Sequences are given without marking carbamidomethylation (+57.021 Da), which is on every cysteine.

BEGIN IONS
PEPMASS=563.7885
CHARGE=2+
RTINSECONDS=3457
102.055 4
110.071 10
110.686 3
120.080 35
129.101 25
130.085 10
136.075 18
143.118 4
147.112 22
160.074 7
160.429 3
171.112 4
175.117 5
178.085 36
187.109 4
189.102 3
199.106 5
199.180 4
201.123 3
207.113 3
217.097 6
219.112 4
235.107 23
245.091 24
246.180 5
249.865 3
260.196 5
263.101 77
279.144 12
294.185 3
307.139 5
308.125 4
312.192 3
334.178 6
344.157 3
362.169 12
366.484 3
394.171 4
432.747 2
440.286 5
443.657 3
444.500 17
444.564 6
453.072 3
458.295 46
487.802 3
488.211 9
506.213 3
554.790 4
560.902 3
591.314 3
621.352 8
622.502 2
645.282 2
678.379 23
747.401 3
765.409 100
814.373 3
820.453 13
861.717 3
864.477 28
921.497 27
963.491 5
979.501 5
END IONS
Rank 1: FDVSGYPTIK 85%
PTMs: none
Chemical formula: C53H79N11O16
Monoisotopic mass: 1125.5706 Da
Bond coverage: 8 of 9
Peak labels: y7 765.409 | b2 263.101 | y4 458.295 | immonium F 120.080 | y8 864.477 | y1-H2O 129.101 | b2-H2O 245.091 | a2 235.107 | y6 678.379 | y1 147.112 | immonium Y 136.075 | b3 362.169 | y1-NH3 130.085 | b5-H2O 488.211 | y5 621.352 | a3 334.178 | y9 979.501 | y2 260.196 | y4-H2O 440.286 | int(PT) 199.106 | precursor-H2O++ 554.790 | int(SGY) 308.125 | int(VS) 187.109 | int(PT-CO) 171.112 | int(PTI) 312.192 | b3-H2O 344.157 | y7-H2O 747.401 | y8++ 432.747

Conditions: Sample from Homo sapiens. Digestion protease: trypsin. Fragment ions were generated by HCD.